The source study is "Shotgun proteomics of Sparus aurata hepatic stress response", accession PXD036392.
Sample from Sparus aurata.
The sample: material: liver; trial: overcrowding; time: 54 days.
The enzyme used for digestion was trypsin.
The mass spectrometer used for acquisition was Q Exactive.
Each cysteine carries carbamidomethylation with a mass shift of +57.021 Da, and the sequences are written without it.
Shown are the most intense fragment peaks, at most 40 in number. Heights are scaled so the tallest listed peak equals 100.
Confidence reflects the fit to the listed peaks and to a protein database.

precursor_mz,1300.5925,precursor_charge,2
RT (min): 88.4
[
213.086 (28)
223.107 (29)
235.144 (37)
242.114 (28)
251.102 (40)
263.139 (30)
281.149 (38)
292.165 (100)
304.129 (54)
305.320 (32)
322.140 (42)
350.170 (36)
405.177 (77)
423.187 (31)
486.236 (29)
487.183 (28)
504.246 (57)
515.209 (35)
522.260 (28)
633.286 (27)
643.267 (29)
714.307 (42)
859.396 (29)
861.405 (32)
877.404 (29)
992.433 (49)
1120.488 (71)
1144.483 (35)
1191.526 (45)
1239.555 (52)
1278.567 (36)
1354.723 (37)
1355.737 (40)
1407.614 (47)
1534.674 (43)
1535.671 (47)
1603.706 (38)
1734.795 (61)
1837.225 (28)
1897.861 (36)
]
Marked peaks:
y2 +VY 281.149
b9 877.404
b10 +D 992.433
b11 +Q 1120.488
b12 +A 1191.526
b13 +S 1278.567
b15 +QQ 1534.674
b17 +SL 1734.795
b18 +Y 1897.861
y2-H2O 263.139
b9-H2O 859.396
b16-H2O 1603.706
a3 322.140
int(PSG) 242.114
int(SYV) 350.170
int(YTAS) 423.187
int(PSGSAD) 515.209
b15+i 1535.671
Interpretation: GEYKPSGSADQASQQSLYTASYVY
Match confidence: 90%
Mods: none
Formula: C114H166N28O42
Calculated mass: 2599.1714 Da
Precursor mass error: -0.4 ppm
Matched intensity: 44%
Backbone bonds with an ion: 9 of 23
Source protein: Fructose-bisphosphate aldolase B (aldob, P53447)
Taxon: Sparus aurata
Observed mass: 2599.170 Da